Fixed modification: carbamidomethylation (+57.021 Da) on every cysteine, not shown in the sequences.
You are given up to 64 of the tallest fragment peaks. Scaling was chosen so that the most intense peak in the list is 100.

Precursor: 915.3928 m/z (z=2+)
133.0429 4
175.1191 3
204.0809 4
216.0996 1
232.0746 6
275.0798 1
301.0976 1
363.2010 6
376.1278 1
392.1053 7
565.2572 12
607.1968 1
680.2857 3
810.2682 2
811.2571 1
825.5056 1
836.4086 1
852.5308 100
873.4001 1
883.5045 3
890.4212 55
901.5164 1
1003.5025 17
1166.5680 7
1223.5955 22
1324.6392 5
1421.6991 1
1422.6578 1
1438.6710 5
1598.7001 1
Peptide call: CACNTGYLPIDSDTSR
Match confidence: very high, 99%
Modifications: only the fixed ones | Molecular formula: C73H116N22O29S2 | Calculated mass: 1828.7720 Da | Intensity explained: 59% | Backbone bonds with an ion: 11 of 15 | Source protein: Uncharacterized protein LOC113507720 (LOC113507720, A0A7E5WZZ0) | Protein positions: 594-609 | Measured neutral mass: 1828.771 Da
Matched peaks:
890.4212 → y8
1223.5955 → y11
1003.5025 → y9
565.2572 → y5
1166.5680 → y10
392.1053 → b3
232.0746 → b2
363.2010 → y3
1324.6392 → y12
1438.6710 → y13
133.0429 → a1
204.0809 → a2
680.2857 → y6
175.1191 → y1
275.0798 → CN internal
1598.7001 → y14
607.1968 → b5
873.4001 → y8-NH3
376.1278 → CNT internal
216.0996 → NT internal

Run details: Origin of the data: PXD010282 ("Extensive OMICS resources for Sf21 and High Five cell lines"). Organisms in this study: Spodoptera frugiperda and Trichoplusia ni. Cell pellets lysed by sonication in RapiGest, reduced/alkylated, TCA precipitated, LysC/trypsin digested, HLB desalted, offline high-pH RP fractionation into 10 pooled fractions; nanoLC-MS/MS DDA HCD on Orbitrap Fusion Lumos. Sample conditions: strain: High Five; material: cells; extract: tryptic peptides, high pH reversed-phase prefractionated; method: MaxQuant Andromeda peak list, HCD FTMS. The protease used was trypsin. Where isotope peaks gave a fragment's charge, it was converted to its singly charged m/z.